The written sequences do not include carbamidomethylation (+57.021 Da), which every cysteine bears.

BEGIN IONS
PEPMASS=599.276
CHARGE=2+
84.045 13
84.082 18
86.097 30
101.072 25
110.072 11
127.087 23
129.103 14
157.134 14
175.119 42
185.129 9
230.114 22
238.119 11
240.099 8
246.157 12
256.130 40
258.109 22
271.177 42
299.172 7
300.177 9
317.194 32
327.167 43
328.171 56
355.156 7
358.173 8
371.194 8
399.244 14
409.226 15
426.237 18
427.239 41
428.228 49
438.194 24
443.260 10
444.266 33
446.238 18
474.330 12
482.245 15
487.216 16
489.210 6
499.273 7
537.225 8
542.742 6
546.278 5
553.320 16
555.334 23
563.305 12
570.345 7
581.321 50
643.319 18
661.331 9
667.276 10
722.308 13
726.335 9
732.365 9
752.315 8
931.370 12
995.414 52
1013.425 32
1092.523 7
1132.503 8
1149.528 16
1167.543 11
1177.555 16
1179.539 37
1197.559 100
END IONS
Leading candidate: LAQEASQEAAR and an aluminium ion in place of three protons (+23.958 Da), position not fixed by the fragments [strong, 90%]
Neutral mass: 1196.537 Da
Fragment annotation:
m/z 84.045: Imm-E-H2O
m/z 86.097: Imm-L/I
m/z 101.072: Imm-Q
m/z 157.134: a2
m/z 175.119: y1
m/z 185.129: b2
m/z 246.157: y2
m/z 317.194: y3
m/z 358.173: y7-NH3^2
m/z 428.228: y4-H2O
m/z 446.238: y4
m/z 537.225: b5
m/z 643.319: y6-H2O
m/z 661.331: y6
m/z 732.365: y7
m/z 752.315: b7
m/z 995.414: y9-H2O
m/z 1013.425: y9

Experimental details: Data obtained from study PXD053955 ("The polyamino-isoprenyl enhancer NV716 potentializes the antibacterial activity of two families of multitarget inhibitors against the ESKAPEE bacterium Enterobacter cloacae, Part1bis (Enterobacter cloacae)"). Source organism: Enterobacter cloacae. The digestion used trypsin. Spectra were acquired on Q Exactive Plus. The peak lists were processed by MaxQuant, which moves fragments of known charge to their 1+ m/z.